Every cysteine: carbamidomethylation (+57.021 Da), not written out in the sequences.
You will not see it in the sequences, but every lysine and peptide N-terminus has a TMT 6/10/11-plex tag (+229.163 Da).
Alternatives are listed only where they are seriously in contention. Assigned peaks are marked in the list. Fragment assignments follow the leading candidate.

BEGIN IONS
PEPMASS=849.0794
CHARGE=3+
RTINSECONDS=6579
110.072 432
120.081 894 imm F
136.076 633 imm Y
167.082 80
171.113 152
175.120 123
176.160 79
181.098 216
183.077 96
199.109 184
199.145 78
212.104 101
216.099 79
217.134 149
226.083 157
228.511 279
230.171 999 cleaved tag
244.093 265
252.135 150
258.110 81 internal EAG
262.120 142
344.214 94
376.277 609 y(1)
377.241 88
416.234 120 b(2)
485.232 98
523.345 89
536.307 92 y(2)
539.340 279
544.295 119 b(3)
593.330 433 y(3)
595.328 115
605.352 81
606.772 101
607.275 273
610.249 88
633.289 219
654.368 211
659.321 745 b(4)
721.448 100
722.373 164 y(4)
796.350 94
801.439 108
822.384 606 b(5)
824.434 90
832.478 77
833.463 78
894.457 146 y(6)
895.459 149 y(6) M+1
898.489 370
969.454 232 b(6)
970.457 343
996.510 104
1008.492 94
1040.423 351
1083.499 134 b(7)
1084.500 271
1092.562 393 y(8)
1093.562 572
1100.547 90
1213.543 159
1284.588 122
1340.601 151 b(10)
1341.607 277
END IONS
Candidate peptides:
  GEQDYFNEAGIPTATEGCK (very high, 99%)
PTMs: only the fixed ones | Chemical formula: C104[13C]8H171N25[15N]2O38S | Monoisotopic mass: 2544.2208 Da | Explained intensity: 46% | Source protein: Mitochondrial genome maintenance protein MGM101 (MGM101, P32787) | Taxon: Saccharomyces cerevisiae | Precursor neutral mass: 2544.216 Da

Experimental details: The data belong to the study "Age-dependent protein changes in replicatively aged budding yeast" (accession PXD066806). The sample was obtained from Saccharomyces cerevisiae. Conditions of this sample: strain: BY4743 (diploid); material: isolated nuclei. The proteins underwent trypsin digestion. The measurements were made on Q Exactive.